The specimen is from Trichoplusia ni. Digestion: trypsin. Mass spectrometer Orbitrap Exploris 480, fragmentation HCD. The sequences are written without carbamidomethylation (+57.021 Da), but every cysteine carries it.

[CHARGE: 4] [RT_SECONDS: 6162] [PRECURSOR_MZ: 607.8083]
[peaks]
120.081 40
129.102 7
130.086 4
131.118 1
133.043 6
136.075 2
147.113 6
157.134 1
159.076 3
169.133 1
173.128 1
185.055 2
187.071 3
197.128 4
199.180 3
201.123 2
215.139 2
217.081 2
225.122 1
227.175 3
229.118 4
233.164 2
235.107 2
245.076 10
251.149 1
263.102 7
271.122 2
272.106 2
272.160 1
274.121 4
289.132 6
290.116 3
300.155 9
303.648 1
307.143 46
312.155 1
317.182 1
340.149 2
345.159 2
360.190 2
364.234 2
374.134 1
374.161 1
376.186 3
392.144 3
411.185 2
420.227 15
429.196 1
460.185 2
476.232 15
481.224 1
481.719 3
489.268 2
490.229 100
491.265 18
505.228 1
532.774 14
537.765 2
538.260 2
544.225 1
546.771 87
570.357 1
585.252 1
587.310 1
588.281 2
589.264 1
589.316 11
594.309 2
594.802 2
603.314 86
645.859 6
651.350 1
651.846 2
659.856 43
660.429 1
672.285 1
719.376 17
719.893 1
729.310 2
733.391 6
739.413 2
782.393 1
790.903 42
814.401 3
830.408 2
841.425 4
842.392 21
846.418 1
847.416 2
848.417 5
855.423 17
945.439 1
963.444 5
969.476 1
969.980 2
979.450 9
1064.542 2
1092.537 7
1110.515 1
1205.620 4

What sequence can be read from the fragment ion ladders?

From precursor m/z 607.8083 and charge 4+, the neutral mass comes to 2427.204 Da.

The y-ion series, read from the C-terminus, with a start of 19.018 (water plus a proton):
y1 147.113: +128.095 = K
y2 307.143: +160.030 = C(+57.02)
y3 420.227: +113.084 = L/I
y4 491.265: +71.038 = A
y6 719.376: +228.111 = a gap that fits D + L/I, or E + V, or M + P (order open)
y7 848.417: +129.041 = E
y8 963.444: +115.027 = D
y9 1110.515: +147.071 = F
Delta (MH+ - last y): 1317.70 = a gap, left open

b ions read from the N-terminal end; the starting point is a proton (1.007):
b(n) 374.161: +373.154 = a gap, left open
b(n) 585.252: +211.091 = a gap that fits N + P (order open)
b(n) 672.285: +87.033 = S
b(n) 729.310: +57.025 = G
b(n) 842.392: +113.082 = L/I
b(n) 979.450: +137.058 = H
b(n) 1092.537: +113.087 = L/I
b(n) 1205.620: +113.083 = L/I

Between the cleavages of b 1205.620 and y 1110.515, by the precursor mass: 113.08 = L/I

These singly charged ions give only part of the sequence: <373.154><211.091>SGLHLLLFDE<228.111>ALCK. L = Leu or Ile.

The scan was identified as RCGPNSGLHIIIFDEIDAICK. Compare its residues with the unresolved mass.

373.154: RC[Carbamidomethyl]G, 373.153 by calculation
211.091: PN, 211.096 by calculation
228.111: ID, 228.111 by calculation
Its calculated mass is 2427.204 Da, and the precursor gives 2427.204.

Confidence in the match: 0.99
Fragment ions: 120.081 is imm(F), 129.102 is y1-H2O, 130.086 is y1-NH3, 133.043 is imm(C(cam)), 147.113 is y1, 159.076 is int. DA-CO, 187.071 is int. DA, 199.180 is int. II-CO, 201.123 is int. ID-CO, 217.081 is int. DE-CO, 227.175 is int. II, 229.118 is int. ID, 235.107 is int. FD-CO, 245.076 is int. DE, 251.149 is int. LH, 263.102 is int. FD, 274.121 is int. IC, 289.132 is y2-H2O, 290.116 is y2-NH3, 300.155 is int. IDA, 303.648 is y5++, 307.143 is y2, 345.159 is int. AIC, 360.190 is y6++, 364.234 is int. LHI, 374.134 is int. FDE-H2O, 374.161 is b3, 376.186 is int. IFD, 392.144 is int. FDE, 420.227 is y3, 429.196 is int. EIDA, 460.185 is int. DAIC, 481.224 is b9-H2O++, 481.719 is b9-NH3++, 489.268 is int. IIFD, 490.229 is b9++, 491.265 is y4, 505.228 is int. IFDE, 537.765 is b10-H2O++, 538.260 is b10-NH3++, 546.771 is b10++, 585.252 is b5, 588.281 is y5-H2O, 589.264 is y5-NH3, 594.309 is b11-H2O++, 594.802 is b11-NH3++, 603.314 is b11++, 659.856 is b12++, 672.285 is b6, 719.376 is y6, 729.310 is b7, 733.391 is b13++, 782.393 is b14-NH3++, 790.903 is b14++, 814.401 is a8, 830.408 is y7-H2O, 842.392 is b8, 846.418 is b15-H2O++, 848.417 is y7, 855.423 is b15++, 945.439 is y8-H2O, 963.444 is y8, 969.476 is b17++, 969.980 is b17++ iso1, 979.450 is b9, 1064.542 is a10, 1092.537 is b10, 1110.515 is y9, 1205.620 is b11